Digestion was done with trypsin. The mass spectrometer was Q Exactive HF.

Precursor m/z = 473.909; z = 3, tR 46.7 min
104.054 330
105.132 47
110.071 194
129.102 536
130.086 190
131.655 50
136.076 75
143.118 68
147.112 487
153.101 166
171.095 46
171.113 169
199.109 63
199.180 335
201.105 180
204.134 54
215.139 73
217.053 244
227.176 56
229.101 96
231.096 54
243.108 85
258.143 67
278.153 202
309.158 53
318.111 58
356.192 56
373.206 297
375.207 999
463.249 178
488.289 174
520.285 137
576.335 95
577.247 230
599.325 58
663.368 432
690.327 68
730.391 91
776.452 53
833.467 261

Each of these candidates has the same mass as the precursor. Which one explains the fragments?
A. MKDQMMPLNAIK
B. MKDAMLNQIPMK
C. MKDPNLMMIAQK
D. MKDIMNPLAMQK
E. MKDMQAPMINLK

Final answer: B, MKDAMLNQIPMK. Tally of matched b and y ions: 1 for A, 7 for B, 1 for C, 1 for D and 1 for E.

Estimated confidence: 99%
What each peak is: 104.054 [Imm-M]; 129.102 [y1-H2O]; 130.086 [y1-NH3]; 147.112 [y1]; 278.153 [y2]; 318.111 [internal DAM]; 356.192 [internal LNQ]; 375.207 [y3]; 488.289 [y4]; 577.247 [b5]; 599.325 [y5-NH3]; 690.327 [b6]; 730.391 [y6]
Probable co-eluting peptide: LGLSLTGTGK/2 at m/z 473.78, with 171.113 [b2]; 204.134 [y2]; 463.249 [y5]; 576.335 [y6]; 663.368 [y7]; 776.452 [y8]; 833.467 [y9]